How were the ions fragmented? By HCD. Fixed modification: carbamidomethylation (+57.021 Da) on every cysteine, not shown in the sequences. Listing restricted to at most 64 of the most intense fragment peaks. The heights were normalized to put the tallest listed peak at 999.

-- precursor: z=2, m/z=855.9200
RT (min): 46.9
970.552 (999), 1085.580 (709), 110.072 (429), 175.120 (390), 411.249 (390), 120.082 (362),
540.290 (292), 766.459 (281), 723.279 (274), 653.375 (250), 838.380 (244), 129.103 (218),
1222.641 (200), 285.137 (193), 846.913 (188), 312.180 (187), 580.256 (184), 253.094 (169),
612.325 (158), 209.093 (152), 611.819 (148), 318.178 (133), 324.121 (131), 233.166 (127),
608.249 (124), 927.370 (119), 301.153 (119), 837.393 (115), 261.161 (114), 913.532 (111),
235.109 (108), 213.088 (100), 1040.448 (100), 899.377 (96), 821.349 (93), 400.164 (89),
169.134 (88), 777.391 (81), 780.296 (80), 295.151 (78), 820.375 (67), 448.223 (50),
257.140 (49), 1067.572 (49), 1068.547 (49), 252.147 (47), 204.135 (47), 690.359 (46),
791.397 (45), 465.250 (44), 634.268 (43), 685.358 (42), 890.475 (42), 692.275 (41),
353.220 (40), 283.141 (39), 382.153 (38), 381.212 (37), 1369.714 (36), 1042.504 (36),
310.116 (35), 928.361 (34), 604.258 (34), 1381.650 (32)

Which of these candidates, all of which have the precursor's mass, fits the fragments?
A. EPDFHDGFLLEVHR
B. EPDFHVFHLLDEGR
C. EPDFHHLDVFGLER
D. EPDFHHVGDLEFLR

A, namely EPDFHDGFLLEVHR. The number of matched b and y ions is 14 for A, 7 for B, 7 for C and 7 for D.

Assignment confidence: 99%
What each peak is: [(970.552, "y8"), (1085.580, "y9"), (110.072, "imm H"), (175.120, "y1"), (411.249, "y3"), (120.082, "imm F"), (540.290, "y4"), (766.459, "y6"), (723.279, "b6-18"), (653.375, "y5"), (1222.641, "y10"), (285.137, "int. FH"), (846.913, "precursor-18^2"), (312.180, "y2"), (253.094, "int. HD"), (612.325, "y10^2+i"), (209.093, "b2-18"), (611.819, "y10^2"), (324.121, "b3-18"), (233.166, "int. FL-28"), (608.249, "b5-18"), (927.370, "b8-18"), (261.161, "int. FL"), (913.532, "y7"), (213.088, "int. PD"), (1040.448, "b9-18"), (400.164, "int. DFH"), (780.296, "b7-18"), (295.151, "y2-17"), (257.140, "int. FH-28"), (1067.572, "y9-18"), (1068.547, "y9-17"), (791.397, "y13^2"), (685.358, "y11^2"), (1369.714, "y11"), (310.116, "int. HDG"), (1381.650, "b12-18")]